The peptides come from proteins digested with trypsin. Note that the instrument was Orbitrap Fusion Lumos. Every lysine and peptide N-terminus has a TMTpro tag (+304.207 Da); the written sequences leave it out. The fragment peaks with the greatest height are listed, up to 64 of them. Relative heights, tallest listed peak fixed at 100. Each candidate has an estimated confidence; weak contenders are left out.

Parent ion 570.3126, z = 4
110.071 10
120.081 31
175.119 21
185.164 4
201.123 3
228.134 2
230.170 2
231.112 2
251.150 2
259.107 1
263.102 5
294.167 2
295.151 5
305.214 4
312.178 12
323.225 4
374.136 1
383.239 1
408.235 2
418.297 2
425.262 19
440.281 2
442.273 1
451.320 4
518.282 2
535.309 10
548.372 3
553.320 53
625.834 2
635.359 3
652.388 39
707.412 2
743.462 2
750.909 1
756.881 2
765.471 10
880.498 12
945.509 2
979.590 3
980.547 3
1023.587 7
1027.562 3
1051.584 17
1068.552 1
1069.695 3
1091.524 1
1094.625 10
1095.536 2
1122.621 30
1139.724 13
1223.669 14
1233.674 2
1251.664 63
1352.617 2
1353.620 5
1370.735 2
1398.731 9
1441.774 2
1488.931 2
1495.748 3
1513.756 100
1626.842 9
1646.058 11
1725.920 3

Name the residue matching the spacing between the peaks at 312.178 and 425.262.
Gap: 113.084 | Match: leucine or isoleucine (L/I) | Residue mass: 113.084

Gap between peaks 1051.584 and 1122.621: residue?
Measured gap 71.037 versus residue mass 71.037: a match to alanine (A).

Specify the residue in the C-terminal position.
Arginine, i.e. R.

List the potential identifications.
FRVESGAAEFDLVQLHR
Match confidence: 0.99
Alternatives: n/a

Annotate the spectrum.
immonium H	110.071
immonium F	120.081
y1	175.119
internal-VQ	228.134
internal-LH	251.150
internal-FD	263.102
y2-18	294.167
y2-17	295.151
cleaved tag	305.214
y2	312.178
y6^2+	383.239
y3-17	408.235
y3	425.262
y4-18	535.309
y4	553.320
y5-17	635.359
y5	652.388
y6	765.471
y7	880.498
b6	980.547
a7	1023.587
y8	1027.562
b7	1051.584
a8	1094.625
b8	1122.621
a9	1223.669
b9	1251.664
a10	1370.735
b10	1398.731
b11-18	1495.748
b11	1513.756
b12	1626.842
b13	1725.920

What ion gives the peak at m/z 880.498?
At m/z 880.498: y7, corresponding to the last 7 residues (DLVQLHR), charge 1+.

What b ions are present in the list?
b6, b7, b8, b9, b10, b11, b12 and b13.

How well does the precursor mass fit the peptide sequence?
The computed m/z is 570.3120; the error is therefore +1.0 ppm.

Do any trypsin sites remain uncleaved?
It contains 1, located after R2.